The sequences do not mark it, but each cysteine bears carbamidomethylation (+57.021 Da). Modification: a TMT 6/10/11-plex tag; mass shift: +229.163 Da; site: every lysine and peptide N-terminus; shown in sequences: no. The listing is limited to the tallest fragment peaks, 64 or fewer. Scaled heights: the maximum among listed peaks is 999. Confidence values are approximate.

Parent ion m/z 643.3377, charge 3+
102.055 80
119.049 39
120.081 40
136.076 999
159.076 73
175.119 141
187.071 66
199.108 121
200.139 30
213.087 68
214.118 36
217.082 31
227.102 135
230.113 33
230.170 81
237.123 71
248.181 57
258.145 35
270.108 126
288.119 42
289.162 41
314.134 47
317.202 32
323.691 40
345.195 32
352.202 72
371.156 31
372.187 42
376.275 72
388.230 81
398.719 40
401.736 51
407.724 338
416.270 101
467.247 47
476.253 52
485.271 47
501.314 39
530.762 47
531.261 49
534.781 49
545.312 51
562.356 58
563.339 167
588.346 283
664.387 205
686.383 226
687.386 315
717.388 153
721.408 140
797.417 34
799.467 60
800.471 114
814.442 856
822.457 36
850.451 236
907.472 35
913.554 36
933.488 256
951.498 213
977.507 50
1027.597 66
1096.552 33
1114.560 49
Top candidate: SVFTGETYPESIVNR 99%
Molecular formula: C83[13C]4H135N20[15N]O28
Calculated monoisotopic mass: 1926.9890 Da
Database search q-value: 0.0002
Source protein: Type I-C CRISPR-associated protein Cas8c/Csd1 (cas8c, A0ABX6NI11)
Organism: Oceanidesulfovibrio marinus
Neutral mass: 1926.991 Da
Order not shown by the fragments: none
Ion assignments:
102.055 80 immonium E
119.049 39 n/a
120.081 40 immonium F
136.076 999 immonium Y
159.076 73 TG internal
175.119 141 y1+
187.071 66 GE internal
199.108 121 PE-CO internal
200.139 30 n/a
213.087 68 n/a
214.118 36 VN internal
217.082 31 ES internal
227.102 135 PE internal
230.113 33 n/a
230.170 81 intact tag
237.123 71 n/a
248.181 57 n/a
258.145 35 n/a
270.108 126 TGE-H2O internal
288.119 42 TGE internal
289.162 41 y2+
314.134 47 PES internal
317.202 32 b1+
323.691 40 n/a
345.195 32 n/a
352.202 72 n/a
371.156 31 n/a
372.187 42 n/a
376.275 72 n/a
388.230 81 y3+
398.719 40 y7-H2O++
401.736 51 n/a
407.724 338 y7++
416.270 101 b2+
467.247 47 n/a
476.253 52 n/a
485.271 47 n/a
501.314 39 y4+
530.762 47 n/a
531.261 49 y9-NH3++
534.781 49 n/a
545.312 51 n/a
562.356 58 n/a
563.339 167 b3+
588.346 283 y5+
664.387 205 b4+
686.383 226 n/a
687.386 315 n/a
717.388 153 y6+
721.408 140 b5+
797.417 34 y7-NH3+
799.467 60 n/a
800.471 114 n/a
814.442 856 y7+
822.457 36 a6+
850.451 236 b6+
907.472 35 n/a
913.554 36 n/a
933.488 256 b7-H2O+
951.498 213 b7+
977.507 50 y8+
1027.597 66 n/a
1096.552 33 b8-H2O+
1114.560 49 b8+

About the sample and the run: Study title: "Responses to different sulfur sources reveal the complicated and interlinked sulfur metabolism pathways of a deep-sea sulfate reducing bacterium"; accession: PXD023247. The origin of the sample is Oceanidesulfovibrio marinus. Digest: trypsin. Instrument and fragmentation method: Q Exactive Plus, HCD.